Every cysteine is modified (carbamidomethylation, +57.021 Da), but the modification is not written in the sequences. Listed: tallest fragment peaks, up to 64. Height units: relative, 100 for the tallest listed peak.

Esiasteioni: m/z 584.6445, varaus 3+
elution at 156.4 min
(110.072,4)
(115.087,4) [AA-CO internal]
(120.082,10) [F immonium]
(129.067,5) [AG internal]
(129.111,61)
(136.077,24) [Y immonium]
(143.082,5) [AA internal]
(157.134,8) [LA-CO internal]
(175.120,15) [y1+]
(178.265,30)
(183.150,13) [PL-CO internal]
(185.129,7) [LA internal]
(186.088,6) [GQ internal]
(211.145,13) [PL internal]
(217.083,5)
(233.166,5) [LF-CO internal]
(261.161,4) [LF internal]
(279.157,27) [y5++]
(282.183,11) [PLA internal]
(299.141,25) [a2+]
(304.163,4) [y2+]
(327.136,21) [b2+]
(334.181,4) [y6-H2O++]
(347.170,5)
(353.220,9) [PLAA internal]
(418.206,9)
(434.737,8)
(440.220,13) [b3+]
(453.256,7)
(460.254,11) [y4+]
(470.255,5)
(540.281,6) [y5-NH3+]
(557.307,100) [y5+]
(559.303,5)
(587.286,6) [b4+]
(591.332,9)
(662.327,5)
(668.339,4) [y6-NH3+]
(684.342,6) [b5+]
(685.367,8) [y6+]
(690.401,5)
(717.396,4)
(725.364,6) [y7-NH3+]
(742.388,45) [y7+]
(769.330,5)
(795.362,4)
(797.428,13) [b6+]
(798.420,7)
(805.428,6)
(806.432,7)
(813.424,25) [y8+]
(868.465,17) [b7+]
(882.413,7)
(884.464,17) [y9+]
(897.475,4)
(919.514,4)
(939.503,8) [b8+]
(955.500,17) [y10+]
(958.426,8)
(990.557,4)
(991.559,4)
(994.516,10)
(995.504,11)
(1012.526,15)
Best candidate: YYLFPLAAAGQPGVER
How sure: confident, 99%
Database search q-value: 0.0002
From protein: L-lactate dehydrogenase (Cytochrome) protein (lldD1, Q2KD39)
Position in protein: 334-349
Protein's organism: Rhizobium etli
Precursor neutral mass: 1750.912 Da

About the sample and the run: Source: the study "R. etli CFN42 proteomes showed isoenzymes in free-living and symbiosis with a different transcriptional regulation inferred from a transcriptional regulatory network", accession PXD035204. The biological material was derived from Rhizobium etli CFN 42. Conditions of this sample: strain: CFN42; material: bacteroids from root nodules; setting: symbiosis with Phaseolus vulgaris; time: 18 days post-inoculation. Digest: trypsin. Instrument = LTQ; fragmentation = HCD.